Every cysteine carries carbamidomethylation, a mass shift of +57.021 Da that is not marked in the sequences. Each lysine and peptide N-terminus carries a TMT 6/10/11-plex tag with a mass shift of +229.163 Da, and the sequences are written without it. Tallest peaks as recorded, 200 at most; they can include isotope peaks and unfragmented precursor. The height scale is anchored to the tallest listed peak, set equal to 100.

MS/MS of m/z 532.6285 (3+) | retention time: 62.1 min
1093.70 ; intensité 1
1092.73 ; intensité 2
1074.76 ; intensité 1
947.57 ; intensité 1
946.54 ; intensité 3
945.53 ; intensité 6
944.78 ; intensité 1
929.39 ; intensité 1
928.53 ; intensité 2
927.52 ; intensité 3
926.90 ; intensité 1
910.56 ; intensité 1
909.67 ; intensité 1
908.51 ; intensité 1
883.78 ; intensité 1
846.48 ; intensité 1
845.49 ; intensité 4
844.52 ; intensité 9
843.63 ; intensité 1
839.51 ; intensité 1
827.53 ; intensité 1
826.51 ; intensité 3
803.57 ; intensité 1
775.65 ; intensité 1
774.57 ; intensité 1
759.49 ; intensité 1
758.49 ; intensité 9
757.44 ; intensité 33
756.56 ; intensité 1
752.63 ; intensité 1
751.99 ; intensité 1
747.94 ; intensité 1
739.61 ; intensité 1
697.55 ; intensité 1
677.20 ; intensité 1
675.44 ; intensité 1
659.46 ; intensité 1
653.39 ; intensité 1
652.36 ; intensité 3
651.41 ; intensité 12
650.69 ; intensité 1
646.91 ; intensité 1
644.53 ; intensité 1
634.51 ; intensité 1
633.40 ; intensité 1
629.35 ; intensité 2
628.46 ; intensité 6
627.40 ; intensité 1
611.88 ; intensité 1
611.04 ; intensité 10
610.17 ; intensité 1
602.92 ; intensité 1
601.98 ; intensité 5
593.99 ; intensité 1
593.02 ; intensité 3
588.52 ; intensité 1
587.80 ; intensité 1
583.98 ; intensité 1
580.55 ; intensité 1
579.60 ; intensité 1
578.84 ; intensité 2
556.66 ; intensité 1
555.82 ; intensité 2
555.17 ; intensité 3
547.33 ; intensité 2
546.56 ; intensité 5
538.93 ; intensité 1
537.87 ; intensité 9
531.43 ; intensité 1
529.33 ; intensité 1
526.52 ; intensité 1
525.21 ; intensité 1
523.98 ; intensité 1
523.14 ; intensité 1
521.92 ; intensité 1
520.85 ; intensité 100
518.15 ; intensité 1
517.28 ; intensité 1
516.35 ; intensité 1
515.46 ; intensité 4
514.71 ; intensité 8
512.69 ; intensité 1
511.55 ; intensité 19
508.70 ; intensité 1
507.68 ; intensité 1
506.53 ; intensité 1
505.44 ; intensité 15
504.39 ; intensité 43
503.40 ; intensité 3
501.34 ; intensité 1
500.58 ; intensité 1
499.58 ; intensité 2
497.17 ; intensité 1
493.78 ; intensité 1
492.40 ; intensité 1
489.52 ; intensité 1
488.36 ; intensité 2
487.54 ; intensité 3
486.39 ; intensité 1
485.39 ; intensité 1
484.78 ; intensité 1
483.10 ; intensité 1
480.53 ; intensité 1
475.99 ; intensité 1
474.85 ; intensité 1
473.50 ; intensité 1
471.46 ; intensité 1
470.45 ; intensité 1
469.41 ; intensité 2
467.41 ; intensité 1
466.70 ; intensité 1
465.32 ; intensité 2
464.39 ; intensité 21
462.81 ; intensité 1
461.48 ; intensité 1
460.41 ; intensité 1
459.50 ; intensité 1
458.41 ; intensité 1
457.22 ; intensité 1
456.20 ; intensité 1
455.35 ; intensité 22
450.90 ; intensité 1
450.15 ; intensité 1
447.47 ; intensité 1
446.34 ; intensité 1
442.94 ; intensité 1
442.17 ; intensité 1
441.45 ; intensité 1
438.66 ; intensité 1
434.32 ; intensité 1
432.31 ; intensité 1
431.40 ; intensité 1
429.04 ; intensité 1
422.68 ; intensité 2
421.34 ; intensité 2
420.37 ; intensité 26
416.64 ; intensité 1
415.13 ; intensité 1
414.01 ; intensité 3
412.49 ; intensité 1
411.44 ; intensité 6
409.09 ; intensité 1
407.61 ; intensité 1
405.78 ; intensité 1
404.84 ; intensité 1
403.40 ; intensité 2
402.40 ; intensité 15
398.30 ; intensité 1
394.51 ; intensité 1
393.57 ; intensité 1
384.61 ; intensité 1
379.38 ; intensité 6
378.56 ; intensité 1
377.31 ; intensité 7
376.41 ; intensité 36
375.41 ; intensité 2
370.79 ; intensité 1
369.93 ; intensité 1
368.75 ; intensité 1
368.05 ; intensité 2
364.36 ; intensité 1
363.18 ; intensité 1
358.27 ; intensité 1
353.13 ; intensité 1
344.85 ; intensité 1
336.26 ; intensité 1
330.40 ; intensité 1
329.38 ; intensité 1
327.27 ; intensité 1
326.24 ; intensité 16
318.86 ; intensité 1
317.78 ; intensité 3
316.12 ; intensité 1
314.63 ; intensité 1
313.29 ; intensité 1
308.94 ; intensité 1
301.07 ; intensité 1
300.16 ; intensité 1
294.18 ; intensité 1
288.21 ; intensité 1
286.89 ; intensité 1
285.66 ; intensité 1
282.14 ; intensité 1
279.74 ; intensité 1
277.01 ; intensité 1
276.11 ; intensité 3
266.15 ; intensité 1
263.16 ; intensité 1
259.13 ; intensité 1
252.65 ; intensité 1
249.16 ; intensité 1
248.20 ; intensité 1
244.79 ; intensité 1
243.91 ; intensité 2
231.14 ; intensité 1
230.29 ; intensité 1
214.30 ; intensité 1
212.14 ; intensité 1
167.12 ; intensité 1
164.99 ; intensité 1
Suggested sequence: LADVESTM(+15.99)QK
Estimated probability: 0.99
Modified residues: oxidation on M8
Chemical formula: C62[13C]8H120N14[15N]2O23S
Theoretical neutral mass: 1594.8642 Da
Precursor error: -0.3 ppm
Share of listed intensity explained: 50%
Bond coverage: 6 of 9
Source protein: Ribosome-recycling factor (frr, Q31QY0)
Location: 3-12
Protein's organism: Synechococcus elongatus
Measured neutral mass: 1594.864 Da
Peak annotations: 504.39 y2 | 376.41 y1 | 757.44 b5 | 420.37 y5^2+ | 464.39 b7-18^2+ | 326.24 y3^2+ | 505.44 y2 isotope | 651.41 y3 | 611.04 b9^2+ | 844.52 b6 | 758.49 b5 isotope | 537.87 b8-18^2+ | 377.31 y1 isotope | 379.38 b5^2+ | 628.46 b4 | 945.53 b7 | 411.44 y5-18^2+ | 601.98 b9-18^2+ | 845.49 b6 isotope | 652.36 y3 isotope | 927.52 b7-18 | 946.54 b7 isotope | 826.51 b6-18 | 1092.73 b8 | 928.53 b7-18 isotope | 629.35 b4 isotope | 827.53 b6-18 isotope | 1093.70 b8 isotope

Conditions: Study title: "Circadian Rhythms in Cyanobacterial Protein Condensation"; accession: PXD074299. The material is from Synechococcus elongatus PCC 7942 = FACHB-805. Pellet and supernatant proteins chloroform-methanol extracted, trypsin digested, TMT labelled and fractionated; nano C18 Reprosil column, 180 min ACN gradient, Orbitrap Fusion Lumos DDA top20 HCD. The sample: strain: PCC 7942; time: dawn; extract: soluble supernatant fraction. Digestion was done with trypsin. Spectra from Orbitrap Fusion Lumos, fragmentation method CID. Fragment m/z values are accurate only to about 0.5.